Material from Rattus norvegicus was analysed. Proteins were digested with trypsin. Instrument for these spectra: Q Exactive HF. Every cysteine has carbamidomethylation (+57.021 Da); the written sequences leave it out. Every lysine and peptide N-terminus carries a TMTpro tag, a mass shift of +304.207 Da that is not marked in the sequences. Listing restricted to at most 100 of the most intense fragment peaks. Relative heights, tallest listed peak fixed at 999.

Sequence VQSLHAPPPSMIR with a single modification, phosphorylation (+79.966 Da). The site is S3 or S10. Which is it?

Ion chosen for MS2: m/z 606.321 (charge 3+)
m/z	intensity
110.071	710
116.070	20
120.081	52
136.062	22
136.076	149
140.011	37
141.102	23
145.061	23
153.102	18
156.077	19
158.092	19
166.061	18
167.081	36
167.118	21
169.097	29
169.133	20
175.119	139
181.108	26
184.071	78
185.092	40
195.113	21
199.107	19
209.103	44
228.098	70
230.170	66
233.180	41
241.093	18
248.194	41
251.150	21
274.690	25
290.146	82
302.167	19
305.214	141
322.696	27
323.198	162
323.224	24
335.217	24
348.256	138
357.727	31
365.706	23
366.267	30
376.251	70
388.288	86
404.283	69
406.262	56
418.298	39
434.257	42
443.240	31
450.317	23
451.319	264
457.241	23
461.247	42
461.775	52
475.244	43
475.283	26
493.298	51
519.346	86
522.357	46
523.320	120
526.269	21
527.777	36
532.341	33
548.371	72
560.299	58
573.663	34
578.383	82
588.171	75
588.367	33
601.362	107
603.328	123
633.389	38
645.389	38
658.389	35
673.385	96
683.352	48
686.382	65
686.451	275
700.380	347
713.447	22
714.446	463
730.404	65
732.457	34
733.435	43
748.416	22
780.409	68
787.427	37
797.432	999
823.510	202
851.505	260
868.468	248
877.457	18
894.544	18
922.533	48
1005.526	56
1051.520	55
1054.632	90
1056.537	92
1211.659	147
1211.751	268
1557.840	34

VQS[Phospho]LHAPPPSMIR, modified at S3. Looking at y6 at 700.380, y7 at 797.432 and y8 at 868.468, the match is with S3, not with S10.

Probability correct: 99%
Peak identities: 175.119 [y1], 603.328 [y5], 302.167 [y5²⁺], 700.380 [y6], 797.432 [y7], 868.468 [y8], 1005.526 [y9], 404.283 [b1], 532.341 [b2], 475.244 [b5²⁺], 158.092 [y1-NH3], 683.352 [y6-NH3], 780.409 [y7-NH3], 601.362 [b3-H3PO4], 714.446 [b4-H3PO4], 851.505 [b5-H3PO4], 922.533 [b6-H3PO4], 461.775 [b6-H3PO4²⁺], 573.663 [p-H3PO4³⁺], 141.102 [internal AP-CO], 167.081 [internal PS-H2O], 167.118 [internal PP-CO], 169.097 [internal AP], 181.108 [internal HA-CO], 185.092 [internal PS], 195.113 [internal PP], 209.103 [internal HA], 251.150 [internal LH], 526.269 [internal PPSMI], 110.071 [Imm-H], 305.214 [tag ion]